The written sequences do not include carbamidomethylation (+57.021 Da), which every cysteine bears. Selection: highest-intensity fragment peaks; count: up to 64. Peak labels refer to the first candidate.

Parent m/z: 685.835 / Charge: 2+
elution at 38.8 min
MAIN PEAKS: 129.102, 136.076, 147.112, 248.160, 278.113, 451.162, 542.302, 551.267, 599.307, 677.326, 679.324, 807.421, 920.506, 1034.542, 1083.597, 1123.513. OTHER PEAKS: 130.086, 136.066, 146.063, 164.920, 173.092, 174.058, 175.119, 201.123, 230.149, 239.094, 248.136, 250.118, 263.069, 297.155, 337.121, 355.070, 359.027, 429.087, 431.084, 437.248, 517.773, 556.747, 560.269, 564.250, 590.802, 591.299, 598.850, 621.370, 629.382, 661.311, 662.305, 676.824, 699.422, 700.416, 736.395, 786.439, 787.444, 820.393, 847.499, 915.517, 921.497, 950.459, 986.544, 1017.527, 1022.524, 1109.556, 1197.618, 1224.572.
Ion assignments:
m/z 147.112: y1 +K
m/z 248.160: y2 +T
m/z 551.267: y5 +STD
m/z 679.324: y6 +Q
m/z 807.421: y7 +K
m/z 920.506: y8 +I
m/z 1034.542: y9 +N
m/z 517.773: y9(2+)
m/z 1197.618: y10 +Y
m/z 599.307: y10(2+)
m/z 174.058: b1 +(ac)-M
m/z 337.121: b2 +Y
m/z 451.162: b3 +N
m/z 564.250: b4 +I
m/z 820.393: b6 +KQ
m/z 1123.513: b9 +STD
m/z 1224.572: b10 +T
m/z 129.102: y1-18
m/z 130.086: y1-17
m/z 230.149: y2-18
m/z 661.311: y6-18
m/z 662.305: y6-17
m/z 1017.527: y9-17
m/z 590.802: y10-17(2+)
m/z 146.063: a1
m/z 676.824: precursor-18(2+)
m/z 677.326: precursor-17(2+)
m/z 250.118: internal YN-28
m/z 278.113: internal YN
m/z 136.076: Imm-Y
Best candidate: (ac)-MYNIKQSTDTK
Confidence: very high
Elemental formula: C58H95N15O21S
Intensity explained: 69%
Backbone bonds with an ion: 8 of 10
Source protein: RIB43A-like with coiled-coils protein 1 (RIBC1, Q8N443)
Protein positions: 1-11
Taxon: Homo sapiens
Residues the ladder does not order: S7-D9

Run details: The sample was obtained from Homo sapiens. For digestion, trypsin was used. Note that fragmentation was by HCD.